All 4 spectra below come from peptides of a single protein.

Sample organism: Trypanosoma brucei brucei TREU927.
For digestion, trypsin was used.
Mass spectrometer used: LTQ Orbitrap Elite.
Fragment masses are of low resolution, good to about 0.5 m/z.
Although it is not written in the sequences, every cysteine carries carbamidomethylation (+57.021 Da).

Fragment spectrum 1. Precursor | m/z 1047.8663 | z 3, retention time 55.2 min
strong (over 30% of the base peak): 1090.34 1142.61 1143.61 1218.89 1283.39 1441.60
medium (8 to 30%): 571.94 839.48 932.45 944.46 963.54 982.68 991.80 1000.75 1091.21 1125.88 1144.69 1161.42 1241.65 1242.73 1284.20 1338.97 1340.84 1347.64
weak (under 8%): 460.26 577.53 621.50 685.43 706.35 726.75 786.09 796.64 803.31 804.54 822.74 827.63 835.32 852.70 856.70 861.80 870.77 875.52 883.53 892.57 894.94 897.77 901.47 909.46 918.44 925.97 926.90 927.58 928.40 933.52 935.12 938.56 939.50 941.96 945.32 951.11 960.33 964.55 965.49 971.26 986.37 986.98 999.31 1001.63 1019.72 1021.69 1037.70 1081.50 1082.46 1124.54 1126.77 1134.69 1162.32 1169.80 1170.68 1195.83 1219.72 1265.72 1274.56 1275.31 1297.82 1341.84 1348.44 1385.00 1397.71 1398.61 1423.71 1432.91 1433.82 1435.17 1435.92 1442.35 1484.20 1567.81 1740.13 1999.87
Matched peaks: 460.26 is y4 | 875.52 is y8 | 932.45 is y9 | 1142.61 is y11 | 571.94 is y11++ | 1241.65 is y12 | 1340.84 is y13 | 1567.81 is y15 | 909.46 is y17++ | 1090.34 is y20++ | 1125.88 is y21++ | 1161.42 is y22++ | 1218.89 is y23++ | 1283.39 is y24++ | 1347.64 is y25++ | 1397.71 is y26++ | 1441.60 is y27++ | 706.35 is b6 | 963.54 is b9 | 901.47 is b16++ | 1000.75 is b18++ | 1169.80 is b22++ | 1338.97 is y25-NH3++ | 991.80 is b18-H2O++ | 933.52 is y9 M+1 | 964.55 is b9 M+1 | 1143.61 is y11 M+1 | 1242.73 is y12 M+1
Best candidate: FISTQEDAAPYTIHNIVVPLGAETNGEVR
Estimated confidence: high

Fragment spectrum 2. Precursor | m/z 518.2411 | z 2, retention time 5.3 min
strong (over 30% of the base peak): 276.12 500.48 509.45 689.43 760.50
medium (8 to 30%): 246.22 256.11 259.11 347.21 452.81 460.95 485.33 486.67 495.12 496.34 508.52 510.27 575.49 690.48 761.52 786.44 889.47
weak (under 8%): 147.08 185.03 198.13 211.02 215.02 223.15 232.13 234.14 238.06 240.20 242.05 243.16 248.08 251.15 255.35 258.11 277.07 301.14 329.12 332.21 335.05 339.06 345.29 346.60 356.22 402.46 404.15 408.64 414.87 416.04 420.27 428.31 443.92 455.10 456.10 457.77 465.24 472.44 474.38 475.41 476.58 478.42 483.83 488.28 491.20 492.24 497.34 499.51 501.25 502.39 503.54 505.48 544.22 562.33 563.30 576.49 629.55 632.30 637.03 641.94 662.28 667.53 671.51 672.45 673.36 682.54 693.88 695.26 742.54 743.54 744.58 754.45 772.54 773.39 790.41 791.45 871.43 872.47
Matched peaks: 246.22 is y2 | 345.29 is y3 | 474.38 is y4 | 575.49 is y5 | 689.43 is y6 | 760.50 is y7 | 460.95 is y8++ | 276.12 is b2 | 347.21 is b3 | 562.33 is b5 | 790.41 is b7 | 889.47 is b8 | 672.45 is y6-NH3 | 742.54 is y7-H2O | 258.11 is b2-H2O | 259.11 is b2-NH3 | 329.12 is b3-H2O | 544.22 is b5-H2O | 773.39 is b7-NH3 | 871.43 is b8-H2O | 248.08 is a2 | 509.45 is precursor-H2O++ | 475.41 is y4 M+1 | 576.49 is y5 M+1 | 690.48 is y6 M+1 | 761.52 is y7 M+1
Best candidate: DCANTEVVK
Estimated confidence: high

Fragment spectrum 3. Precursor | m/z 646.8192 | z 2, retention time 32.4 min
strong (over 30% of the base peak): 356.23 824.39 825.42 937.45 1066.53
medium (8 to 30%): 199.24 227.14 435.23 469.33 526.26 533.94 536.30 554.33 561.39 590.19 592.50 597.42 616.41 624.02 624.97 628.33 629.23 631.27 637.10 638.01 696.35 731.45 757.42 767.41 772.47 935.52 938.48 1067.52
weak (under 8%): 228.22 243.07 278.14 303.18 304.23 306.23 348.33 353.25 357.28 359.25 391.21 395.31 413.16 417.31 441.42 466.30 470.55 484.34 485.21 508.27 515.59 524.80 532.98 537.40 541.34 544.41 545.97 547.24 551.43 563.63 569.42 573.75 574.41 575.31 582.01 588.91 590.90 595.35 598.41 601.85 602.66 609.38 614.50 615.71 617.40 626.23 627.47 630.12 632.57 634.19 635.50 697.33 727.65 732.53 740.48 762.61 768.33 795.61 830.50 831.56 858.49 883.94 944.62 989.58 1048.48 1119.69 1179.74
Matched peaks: 304.23 is y2 | 435.23 is y3 | 536.30 is y4 | 696.35 is y5 | 767.41 is y6 | 824.39 is y7 | 937.45 is y8 | 1066.53 is y9 | 533.94 is y9++ | 227.14 is b2 | 356.23 is b3 | 469.33 is b4 | 526.26 is b5 | 597.42 is b6 | 757.42 is b7 | 858.49 is b8 | 989.58 is b9 | 417.31 is y3-H2O | 1048.48 is y9-H2O | 508.27 is b5-H2O | 199.24 is a2 | 441.42 is a4 | 569.42 is a6 | 830.50 is a8 | 638.01 is precursor-H2O++ | 357.28 is b3 M+1 | 537.40 is y4 M+1 | 598.41 is b6 M+1 | 697.33 is y5 M+1 | 768.33 is y6 M+1 | 825.42 is y7 M+1 | 938.48 is y8 M+1 | 1067.52 is y9 M+1
Best candidate: ILELGACTMER
Estimated confidence: high

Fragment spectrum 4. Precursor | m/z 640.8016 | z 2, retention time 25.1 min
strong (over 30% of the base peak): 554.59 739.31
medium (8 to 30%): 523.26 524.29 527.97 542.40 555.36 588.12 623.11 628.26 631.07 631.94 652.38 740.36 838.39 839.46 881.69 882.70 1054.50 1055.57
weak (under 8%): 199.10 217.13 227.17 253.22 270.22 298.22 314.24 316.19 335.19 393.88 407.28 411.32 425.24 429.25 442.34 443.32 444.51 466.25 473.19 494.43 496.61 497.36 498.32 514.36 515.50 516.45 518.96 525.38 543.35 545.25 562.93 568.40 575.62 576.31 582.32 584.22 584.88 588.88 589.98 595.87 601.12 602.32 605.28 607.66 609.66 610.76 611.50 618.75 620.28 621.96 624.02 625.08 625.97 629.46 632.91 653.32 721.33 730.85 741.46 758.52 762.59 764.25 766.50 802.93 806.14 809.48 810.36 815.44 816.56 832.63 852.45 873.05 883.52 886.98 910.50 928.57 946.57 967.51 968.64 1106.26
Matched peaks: 335.19 is y2 | 466.25 is y3 | 523.26 is y4 | 652.38 is y5 | 739.31 is y6 | 838.39 is y7 | 967.51 is y8 | 1054.50 is y9 | 527.97 is y9++ | 227.17 is b2 | 314.24 is b3 | 443.32 is b4 | 542.40 is b5 | 758.52 is b7 | 946.57 is b9 | 721.33 is y6-H2O | 425.24 is b4-H2O | 611.50 is b6-H2O | 514.36 is a5 | 631.94 is precursor-H2O++ | 444.51 is b4 M+1 | 524.29 is y4 M+1 | 543.35 is b5 M+1 | 653.32 is y5 M+1 | 740.36 is y6 M+1 | 839.46 is y7 M+1 | 968.64 is y8 M+1 | 1055.57 is y9 M+1
Best candidate: LLSEVSEGMCR
Estimated confidence: high

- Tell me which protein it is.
  TRUD domain-containing protein (Tb10.389.1490, Q389B8).

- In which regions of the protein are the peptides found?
  LLSEVSEGMCR (274-284), ILELGACTMER (489-499), DCANTEVVK (547-555), FISTQEDAAPYTIHNIVVPLGAETNGEVR (556-584).

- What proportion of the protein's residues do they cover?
  Sequence coverage: 60/792 residues, 8%.